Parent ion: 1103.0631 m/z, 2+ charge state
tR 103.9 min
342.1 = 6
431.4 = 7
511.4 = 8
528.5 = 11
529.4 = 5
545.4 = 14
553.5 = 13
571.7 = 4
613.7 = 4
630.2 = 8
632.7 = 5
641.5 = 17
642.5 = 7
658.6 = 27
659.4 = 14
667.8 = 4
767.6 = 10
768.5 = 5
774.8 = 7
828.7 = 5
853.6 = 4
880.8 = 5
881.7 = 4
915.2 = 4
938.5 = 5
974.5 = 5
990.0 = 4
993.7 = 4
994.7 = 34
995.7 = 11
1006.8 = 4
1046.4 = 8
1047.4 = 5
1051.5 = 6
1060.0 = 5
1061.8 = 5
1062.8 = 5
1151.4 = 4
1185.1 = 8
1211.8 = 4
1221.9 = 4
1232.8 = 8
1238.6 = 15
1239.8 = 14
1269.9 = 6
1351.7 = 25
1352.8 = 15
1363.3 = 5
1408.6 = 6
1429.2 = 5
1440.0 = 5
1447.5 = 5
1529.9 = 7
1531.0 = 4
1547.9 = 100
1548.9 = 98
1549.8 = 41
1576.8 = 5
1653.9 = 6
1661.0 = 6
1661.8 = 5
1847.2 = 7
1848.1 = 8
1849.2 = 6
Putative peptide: NPFGEIPVLEDGGLTLYQSR
Certainty: 99%
Chemical formula: C99H153N25O32; Monoisotopic mass: 2204.1113 Da; Precursor mass error: +0.1 ppm; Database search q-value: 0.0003; From protein: glutathione transferase (LOC100037646, A0A3B6LFQ7); Protein positions: 50-69; Observed mass: 2204.112 Da
Matched peaks: 342.1 b3-NH3 | 528.5 b5-NH3 | 529.4 b5-NH3 iso1 | 545.4 b5 | 553.5 y4 | 641.5 b6-NH3 | 642.5 b6-NH3 iso1 | 658.6 b6 | 659.4 b6 iso1 | 767.6 y6 | 768.5 y6 iso1 | 774.8 y14^2+ | 880.8 y7 | 994.7 y9 | 995.7 y9 iso1 | 1046.4 y19^2+ | 1211.8 b11 | 1221.9 y11-NH3 | 1238.6 y11 | 1351.7 y12 | 1352.8 y12 iso1 | 1529.9 y14-H2O | 1547.9 y14 | 1548.9 y14 iso1 | 1661.0 y15 | 1661.8 y15 iso1 | 1847.2 y17 | 1848.1 y17 iso1

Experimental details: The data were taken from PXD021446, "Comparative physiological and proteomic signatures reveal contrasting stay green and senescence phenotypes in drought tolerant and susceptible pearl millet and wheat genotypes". The study's record names Triticum aestivum and [Pennisetum] glaucum subsp. monodii. Protein cleavage by trypsin. Note that the data were acquired on LTQ Orbitrap Elite with CID fragmentation. Fragment m/z values are accurate only to about 0.5.